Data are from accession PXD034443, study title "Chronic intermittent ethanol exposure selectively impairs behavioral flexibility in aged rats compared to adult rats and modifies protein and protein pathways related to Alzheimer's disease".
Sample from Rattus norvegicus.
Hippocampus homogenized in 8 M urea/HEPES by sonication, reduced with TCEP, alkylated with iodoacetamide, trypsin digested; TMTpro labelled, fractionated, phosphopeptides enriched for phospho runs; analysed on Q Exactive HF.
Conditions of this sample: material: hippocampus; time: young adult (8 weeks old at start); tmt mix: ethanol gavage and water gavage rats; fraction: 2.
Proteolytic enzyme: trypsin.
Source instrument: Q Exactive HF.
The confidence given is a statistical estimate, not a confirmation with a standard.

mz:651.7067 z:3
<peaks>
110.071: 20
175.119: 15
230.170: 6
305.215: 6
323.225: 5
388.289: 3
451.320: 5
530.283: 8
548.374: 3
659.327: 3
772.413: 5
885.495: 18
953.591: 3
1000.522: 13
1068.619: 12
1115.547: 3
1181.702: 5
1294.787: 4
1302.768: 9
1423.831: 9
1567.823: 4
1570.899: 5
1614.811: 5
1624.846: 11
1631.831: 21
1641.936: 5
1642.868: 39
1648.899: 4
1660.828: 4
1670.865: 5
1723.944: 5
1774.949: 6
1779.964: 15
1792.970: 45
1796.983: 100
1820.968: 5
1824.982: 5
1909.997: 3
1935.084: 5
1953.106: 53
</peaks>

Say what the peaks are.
{"y1 +R": 175.119, "y4 +FAH": 530.283, "y5 +E": 659.327, "y6 +I": 772.413, "y7 +I": 885.495, "y8 +D": 1000.522, "y9 +D": 1115.547, "b3 +(tmtpro)-TK(tmtpro)D": 953.591, "b4 +D": 1068.619, "b5 +I": 1181.702, "b6 +I": 1294.787, "b7 +E": 1423.831, "b8 +F": 1570.899, "b9 +A": 1641.936, "precursor": 1953.106, "imm H": 110.071, "cleaved tag": 305.215}

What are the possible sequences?
(tmtpro)-TK(tmtpro)DDIIEFAHR
Match probability: 99%

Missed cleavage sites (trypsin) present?
1 (after K2).